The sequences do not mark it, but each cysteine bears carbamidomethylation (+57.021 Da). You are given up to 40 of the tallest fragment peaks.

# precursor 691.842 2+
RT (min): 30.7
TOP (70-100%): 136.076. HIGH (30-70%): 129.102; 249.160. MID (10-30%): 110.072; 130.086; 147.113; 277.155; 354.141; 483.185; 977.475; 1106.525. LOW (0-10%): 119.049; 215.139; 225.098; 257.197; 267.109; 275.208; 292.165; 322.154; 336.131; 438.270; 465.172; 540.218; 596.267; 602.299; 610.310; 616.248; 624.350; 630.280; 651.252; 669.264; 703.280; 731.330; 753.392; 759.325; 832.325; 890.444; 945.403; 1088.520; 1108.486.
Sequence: YLESHEWYKK (confidence 99%)
PTMs: none
Formula: C66H91N15O18
Theoretical neutral mass: 1381.6667 Da
Intensity explained: 91%
Source protein: Glycine cleavage system H protein (gcvH, S6A8S1)
Location: 9-18
Observed mass: 1381.669 Da
Order taken from the database: none
Ions assigned:
ion	m/z
imm. H	110.072
y1-H2O	129.102
y1-NH3	130.086
imm. Y	136.076
y1	147.113
SH internal	225.098
a2	249.160
y2-H2O	257.197
HE internal	267.109
y2	275.208
b2	277.155
YK internal	292.165
ESH-H2O internal	336.131
ESH internal	354.141
y3	438.270
ESHE internal	483.185
SHEW internal	540.218
y9++	610.310
HEWY internal	616.248
y4	624.350
b5	630.280
a6	731.330
y5	753.392
b6	759.325
y6	890.444
b7	945.403
y7	977.475
y8-H2O	1088.520
y8	1106.525
b8	1108.486

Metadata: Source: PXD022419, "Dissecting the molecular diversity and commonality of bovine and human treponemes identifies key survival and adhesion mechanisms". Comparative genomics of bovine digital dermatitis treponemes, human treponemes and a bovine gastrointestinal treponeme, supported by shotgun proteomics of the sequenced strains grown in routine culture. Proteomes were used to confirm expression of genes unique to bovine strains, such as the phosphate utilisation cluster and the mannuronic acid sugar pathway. Recorded for this sample: organism: Treponema pedis; material: cell pellet. For digestion, trypsin was used. MS/MS acquired on Q Exactive.